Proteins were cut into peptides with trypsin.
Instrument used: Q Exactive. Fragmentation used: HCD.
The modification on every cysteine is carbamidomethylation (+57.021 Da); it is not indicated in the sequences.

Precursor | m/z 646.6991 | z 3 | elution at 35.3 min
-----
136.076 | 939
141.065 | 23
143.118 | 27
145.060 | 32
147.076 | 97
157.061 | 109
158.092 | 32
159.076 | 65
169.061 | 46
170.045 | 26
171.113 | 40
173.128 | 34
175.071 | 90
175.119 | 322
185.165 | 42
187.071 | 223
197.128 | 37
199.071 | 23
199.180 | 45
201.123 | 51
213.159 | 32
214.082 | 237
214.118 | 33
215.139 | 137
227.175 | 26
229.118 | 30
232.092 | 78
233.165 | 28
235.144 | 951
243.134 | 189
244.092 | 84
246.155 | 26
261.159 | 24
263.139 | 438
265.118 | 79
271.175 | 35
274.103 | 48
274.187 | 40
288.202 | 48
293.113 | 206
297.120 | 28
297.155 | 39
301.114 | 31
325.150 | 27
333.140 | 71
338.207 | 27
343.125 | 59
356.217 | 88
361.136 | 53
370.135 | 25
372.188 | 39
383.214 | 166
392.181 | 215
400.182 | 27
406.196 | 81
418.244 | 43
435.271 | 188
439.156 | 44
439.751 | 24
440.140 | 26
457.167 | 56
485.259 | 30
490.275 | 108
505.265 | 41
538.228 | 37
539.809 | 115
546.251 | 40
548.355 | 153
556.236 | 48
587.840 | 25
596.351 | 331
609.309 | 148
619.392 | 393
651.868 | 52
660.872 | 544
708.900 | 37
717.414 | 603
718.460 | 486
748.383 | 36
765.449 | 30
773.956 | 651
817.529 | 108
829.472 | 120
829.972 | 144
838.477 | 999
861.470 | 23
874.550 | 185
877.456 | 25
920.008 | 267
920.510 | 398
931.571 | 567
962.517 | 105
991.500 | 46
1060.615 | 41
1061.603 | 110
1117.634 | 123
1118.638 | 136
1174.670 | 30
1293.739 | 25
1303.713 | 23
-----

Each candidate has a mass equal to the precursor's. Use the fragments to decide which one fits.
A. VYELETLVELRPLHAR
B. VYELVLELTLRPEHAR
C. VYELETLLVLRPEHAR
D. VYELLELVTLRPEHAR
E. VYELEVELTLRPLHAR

Candidate D. b and y ions that find a matching peak: 10 for A, 13 for B, 12 for C, 16 for D and 10 for E.

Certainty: 99%
Fragment assignments: 175.119 is y_1; 246.155 is y_2; 383.214 is y_3; 609.309 is y_5; 439.751 is y_7 2+; 490.275 is y_8 2+; 539.809 is y_9 2+; 596.351 is y_10 2+; 660.872 is y_11 2+; 717.414 is y_12 2+; 773.956 is y_13 2+; 838.477 is y_14 2+; 920.008 is y_15 2+; 263.139 is b_2; 392.181 is b_3; 505.265 is b_4; 158.092 is y_1-NH3; 748.383 is y_6-NH3; 861.470 is y_7-NH3; 962.517 is y_8-NH3; 1174.670 is y_10-NH3; 587.840 is y_10-NH3 2+; 1303.713 is y_11-NH3; 651.868 is y_11-H2O 2+; 708.900 is y_12-NH3 2+; 765.449 is y_13-NH3 2+; 829.472 is y_14-H2O 2+; 235.144 is a_2; 173.128 is int(VT-CO); 185.165 is int(LV-CO); 197.128 is int(TL-H2O); 199.180 is int(LL-CO); 201.123 is int(VT); 213.159 is int(LV); 215.139 is int(TL); 227.175 is int(LL); 243.134 is int(EL); 265.118 is int(YE-CO); 293.113 is int(YE); 338.207 is int(ELL-H2O); 356.217 is int(ELL); 406.196 is int(YEL); 485.259 is int(ELLE); 136.076 is imm. Y; 829.972 is y_14-H2O 2+ M+1; 920.510 is y_15 2+ M+1